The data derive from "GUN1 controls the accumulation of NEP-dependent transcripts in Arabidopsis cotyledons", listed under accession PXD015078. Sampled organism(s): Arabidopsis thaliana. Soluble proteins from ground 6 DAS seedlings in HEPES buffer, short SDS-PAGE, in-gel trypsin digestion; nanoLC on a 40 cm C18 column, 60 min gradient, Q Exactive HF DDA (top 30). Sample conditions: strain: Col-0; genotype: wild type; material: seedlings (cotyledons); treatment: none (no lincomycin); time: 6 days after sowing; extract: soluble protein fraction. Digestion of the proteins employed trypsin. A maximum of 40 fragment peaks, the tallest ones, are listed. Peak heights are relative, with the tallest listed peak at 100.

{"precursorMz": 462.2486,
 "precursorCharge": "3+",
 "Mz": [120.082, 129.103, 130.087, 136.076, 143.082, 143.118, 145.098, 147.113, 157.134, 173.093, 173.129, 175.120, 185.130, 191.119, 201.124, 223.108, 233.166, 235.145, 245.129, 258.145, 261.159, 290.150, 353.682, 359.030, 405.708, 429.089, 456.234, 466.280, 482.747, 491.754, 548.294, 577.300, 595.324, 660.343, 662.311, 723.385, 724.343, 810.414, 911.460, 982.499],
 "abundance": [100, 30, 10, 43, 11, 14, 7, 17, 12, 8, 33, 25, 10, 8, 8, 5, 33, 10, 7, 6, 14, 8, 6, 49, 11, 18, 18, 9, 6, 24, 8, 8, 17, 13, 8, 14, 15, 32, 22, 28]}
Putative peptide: AAFLATSQEYKR, 0.99
Mods: none | Calculated monoisotopic mass: 1383.7147 Da | Precursor mass error: +6.7 ppm | Matched intensity: 64% | Order not fixed by the main ion series: Y10-K11
Assignments: 120.08 is imm(F), 136.08 is imm(Y), 143.08 is b2, 145.10 is int AT-CO, 157.13 is int LA-CO, 173.09 is int AT, 175.12 is y1, 185.13 is int LA, 233.17 is int FL-CO, 261.16 is int FL, 290.15 is b3, 353.68 is y5-NH3++, 405.71 is y6++, 456.23 is y7++, 466.28 is y3, 482.75 is y8-H2O++, 491.75 is y8++, 548.29 is y9++, 595.32 is y4, 723.39 is y5, 810.41 is y6, 911.46 is y7, 982.50 is y8